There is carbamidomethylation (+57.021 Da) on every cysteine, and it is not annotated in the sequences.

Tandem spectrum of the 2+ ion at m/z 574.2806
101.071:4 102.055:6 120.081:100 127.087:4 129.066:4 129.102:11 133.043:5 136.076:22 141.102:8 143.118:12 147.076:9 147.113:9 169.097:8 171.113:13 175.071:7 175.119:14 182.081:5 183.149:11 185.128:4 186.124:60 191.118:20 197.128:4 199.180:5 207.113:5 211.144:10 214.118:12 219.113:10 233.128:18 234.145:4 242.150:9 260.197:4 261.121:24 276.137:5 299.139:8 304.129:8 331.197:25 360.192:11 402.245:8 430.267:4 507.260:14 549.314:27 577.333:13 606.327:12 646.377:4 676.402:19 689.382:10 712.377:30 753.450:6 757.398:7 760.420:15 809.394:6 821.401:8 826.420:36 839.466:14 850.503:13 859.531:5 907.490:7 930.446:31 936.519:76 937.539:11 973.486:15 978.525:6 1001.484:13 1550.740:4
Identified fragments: 175.119 -> y_1 +R; 402.245 -> y_3 +QV; 549.314 -> y_4 +F; 712.377 -> y_5 +Y; 826.420 -> y_6 +N; 973.486 -> y_7 +F; 175.071 -> b_2 +SS; 809.394 -> y_6-NH3; 304.129 -> b_3-H2O; 147.076 -> a_2; 101.071 -> immonium Q; 120.081 -> immonium F; 136.076 -> immonium Y
What it could be:
#1 SSFNYFQVR 0.99
Elemental formula: C53H74N14O15; Calculated mass: 1146.5458 Da; Measured neutral mass: 1146.547 Da; Residues the ladder does not order: Q7-V8

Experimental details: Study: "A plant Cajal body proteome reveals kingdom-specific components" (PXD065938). Sample organism: Nicotiana benthamiana. The sample: material: leaf nuclear fractions and isolated Cajal bodies; extract: fluorescence-activated sorted nuclei and particles, crosslink reversed; method: label-free, Orbitrap Exploris 480, top20 HCD; pooled peak list. The protein sample was treated with trypsin for digestion. The peak lists were processed by MaxQuant, which moves fragments of known charge to their 1+ m/z.